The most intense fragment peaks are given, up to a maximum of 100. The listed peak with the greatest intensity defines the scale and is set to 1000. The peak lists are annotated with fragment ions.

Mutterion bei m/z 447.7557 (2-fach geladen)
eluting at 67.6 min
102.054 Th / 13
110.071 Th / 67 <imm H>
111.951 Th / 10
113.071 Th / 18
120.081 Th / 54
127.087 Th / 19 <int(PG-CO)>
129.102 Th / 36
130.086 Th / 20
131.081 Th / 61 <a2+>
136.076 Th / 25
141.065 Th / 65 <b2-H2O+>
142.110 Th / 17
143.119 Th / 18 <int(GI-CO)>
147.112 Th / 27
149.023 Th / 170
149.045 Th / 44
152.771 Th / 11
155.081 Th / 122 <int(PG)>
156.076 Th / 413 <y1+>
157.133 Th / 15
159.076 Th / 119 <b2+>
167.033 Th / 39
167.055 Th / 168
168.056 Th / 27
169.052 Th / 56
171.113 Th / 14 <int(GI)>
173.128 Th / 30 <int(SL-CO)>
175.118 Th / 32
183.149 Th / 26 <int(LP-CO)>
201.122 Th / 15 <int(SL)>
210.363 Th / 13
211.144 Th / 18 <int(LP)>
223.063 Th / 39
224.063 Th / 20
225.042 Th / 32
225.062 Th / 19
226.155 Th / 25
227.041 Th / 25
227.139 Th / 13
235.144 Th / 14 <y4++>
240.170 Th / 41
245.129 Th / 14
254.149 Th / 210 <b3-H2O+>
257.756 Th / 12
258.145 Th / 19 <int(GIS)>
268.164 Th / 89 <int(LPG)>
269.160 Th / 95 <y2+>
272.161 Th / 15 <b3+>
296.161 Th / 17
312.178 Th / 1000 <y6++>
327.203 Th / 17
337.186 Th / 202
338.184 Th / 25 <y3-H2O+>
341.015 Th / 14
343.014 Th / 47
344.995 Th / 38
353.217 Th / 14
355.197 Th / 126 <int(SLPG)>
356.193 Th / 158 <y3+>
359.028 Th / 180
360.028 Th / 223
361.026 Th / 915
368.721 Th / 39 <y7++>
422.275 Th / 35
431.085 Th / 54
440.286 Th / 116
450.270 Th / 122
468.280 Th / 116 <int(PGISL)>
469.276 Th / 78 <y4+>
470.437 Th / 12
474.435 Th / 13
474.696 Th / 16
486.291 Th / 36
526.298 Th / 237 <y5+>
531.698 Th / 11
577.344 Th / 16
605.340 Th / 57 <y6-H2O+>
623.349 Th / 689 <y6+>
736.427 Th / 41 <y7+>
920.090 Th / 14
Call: ASLPGISLH
Confidence: high, 99%
Modifications: none
Formula: C40H67N11O12
Precursor error: -0.2 ppm
Backbone bonds with an ion: 7 of 8
Neutral mass: 893.497 Da
Cleavage: one end was not made by the enzyme

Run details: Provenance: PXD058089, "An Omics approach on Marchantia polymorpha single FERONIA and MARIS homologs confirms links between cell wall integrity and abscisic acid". This one is from Marchantia polymorpha. Conditions of this sample: run type: fraction series; material: thallus with rhizoids; pooled conditions: Tak-1, Tak-2, Mpfer-1, Mpmri-1; extract: strong cation exchange fractionation; fraction: SCX fraction 5. Protein digestion was performed with trypsin. Data were collected with HCD fragmentation on Q Exactive Plus.